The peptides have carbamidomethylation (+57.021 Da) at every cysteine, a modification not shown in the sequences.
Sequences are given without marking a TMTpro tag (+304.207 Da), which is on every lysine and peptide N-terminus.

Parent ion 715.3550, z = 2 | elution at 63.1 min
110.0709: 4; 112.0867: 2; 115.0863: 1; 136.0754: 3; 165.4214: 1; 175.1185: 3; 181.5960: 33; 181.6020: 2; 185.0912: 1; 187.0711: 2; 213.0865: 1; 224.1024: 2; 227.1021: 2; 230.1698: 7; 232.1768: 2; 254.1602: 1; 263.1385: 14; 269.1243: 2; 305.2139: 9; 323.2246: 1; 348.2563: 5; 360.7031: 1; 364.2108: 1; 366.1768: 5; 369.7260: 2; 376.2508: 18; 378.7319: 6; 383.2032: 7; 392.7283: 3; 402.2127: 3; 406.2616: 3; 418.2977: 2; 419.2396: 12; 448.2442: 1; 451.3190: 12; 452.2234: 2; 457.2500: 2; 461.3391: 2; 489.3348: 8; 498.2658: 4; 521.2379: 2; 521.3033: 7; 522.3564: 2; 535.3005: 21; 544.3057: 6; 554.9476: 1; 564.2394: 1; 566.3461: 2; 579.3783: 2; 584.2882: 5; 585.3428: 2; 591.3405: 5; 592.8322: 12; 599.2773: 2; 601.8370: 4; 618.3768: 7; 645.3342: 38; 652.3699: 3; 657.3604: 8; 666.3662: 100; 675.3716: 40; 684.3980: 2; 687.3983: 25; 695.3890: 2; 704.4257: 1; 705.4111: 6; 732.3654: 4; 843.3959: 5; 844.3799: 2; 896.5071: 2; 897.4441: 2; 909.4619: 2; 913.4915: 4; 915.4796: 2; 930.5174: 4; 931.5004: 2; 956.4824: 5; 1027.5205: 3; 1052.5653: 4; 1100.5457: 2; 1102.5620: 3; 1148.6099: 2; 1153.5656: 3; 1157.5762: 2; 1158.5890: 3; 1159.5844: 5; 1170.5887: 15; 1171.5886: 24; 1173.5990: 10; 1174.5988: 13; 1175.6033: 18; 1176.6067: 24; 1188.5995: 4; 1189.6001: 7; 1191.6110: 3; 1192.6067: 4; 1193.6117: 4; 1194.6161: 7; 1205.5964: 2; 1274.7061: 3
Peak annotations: 263.1385 -> y2 +PF, 419.2396 -> y3 +R, 645.3342 -> y5 +PE, 376.2508 -> b1 +A, 489.3348 -> b2 +L, 618.3768 -> b3 +E, 584.2882 -> b7 2+, 402.2127 -> y3-NH3, 843.3959 -> y7-H3PO4, 956.4824 -> y8-H3PO4, 687.3983 -> b4-H3PO4, 913.4915 -> b6-H3PO4, 535.3005 -> b7-H3PO4 2+, 348.2563 -> a1, 461.3391 -> a2, 666.3662 -> precursor-H3PO4 2+, 383.2032 -> internal PER, 112.0867 -> R-NH3 immonium, 305.2139 -> tag ion
Best candidate: ALES[Phospho]PERPF
Assignment confidence: 99%
Modifications: phosphorylation on S4
Theoretical neutral mass: 1428.6975 Da
Precursor error: -1.4 ppm
Share of listed intensity explained: 42%
Cleavages seen: 6 of 8
From protein: Phosphoglycerate kinase 1 (Pgk1, P09411)
Observed mass: 1428.695 Da
Specificity: one end was not made by the enzyme
Order taken from the database: P5-E6, P8-F9

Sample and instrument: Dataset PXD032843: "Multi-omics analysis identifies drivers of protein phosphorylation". The material is from Mus musculus. The sample: strain: Collaborative Cross strains (mixed in multiplex); material: heart; treatment: fasted 6 hours; extract: Fe-NTA phosphopeptide enrichment; multiplexed samples: male and female mice of 58 Collaborative Cross strains plus pooled reference. The proteins were cleaved with trypsin. Fragmentation technique: HCD.